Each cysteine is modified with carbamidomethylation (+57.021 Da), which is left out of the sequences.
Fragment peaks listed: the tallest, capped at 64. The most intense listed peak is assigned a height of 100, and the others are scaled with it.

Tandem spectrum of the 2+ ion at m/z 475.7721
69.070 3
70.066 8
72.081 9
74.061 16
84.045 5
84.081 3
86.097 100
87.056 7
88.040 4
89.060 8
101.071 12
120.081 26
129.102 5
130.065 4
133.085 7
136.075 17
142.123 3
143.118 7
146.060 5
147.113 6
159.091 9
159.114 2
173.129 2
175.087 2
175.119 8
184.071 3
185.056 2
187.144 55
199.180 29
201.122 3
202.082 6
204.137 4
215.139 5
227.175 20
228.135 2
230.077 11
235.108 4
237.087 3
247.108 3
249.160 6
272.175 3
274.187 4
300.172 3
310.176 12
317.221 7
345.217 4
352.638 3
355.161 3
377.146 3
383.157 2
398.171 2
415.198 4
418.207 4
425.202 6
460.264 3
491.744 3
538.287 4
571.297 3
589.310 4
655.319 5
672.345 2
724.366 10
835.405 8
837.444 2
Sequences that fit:
1. ILWLDYK - very likely, 95%
Chemical formula: C48H71N9O11 | Precursor error: +2.5 ppm | Intensity explained: 43% | Species: Homo sapiens | Precursor neutral mass: 949.530 Da | Termini: one end was not made by the enzyme | Order taken from the database: none
Marked peaks: 84.08: immonium K-NH3, 86.10: immonium L/I, 88.04: immonium D, 129.10: y1-H2O, 136.08: immonium Y, 147.11: y1, 159.09: immonium W, 199.18: a2, 227.18: b2, 310.18: y2, 415.20: int. WLD, 425.20: y3, 538.29: y4, 724.37: y5, 837.44: y6

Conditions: organism=Homo sapiens. Conditions of this sample: strain: HepG2; material: cell lysate; genotype: stable expression of FLAG-tagged CAD; treatment: pull-down with bait FLAG-CAD; extract: anti-FLAG M2 affinity purification, on-bead tryptic digest. Protease used: trypsin. Data were collected with HCD fragmentation on Q Exactive.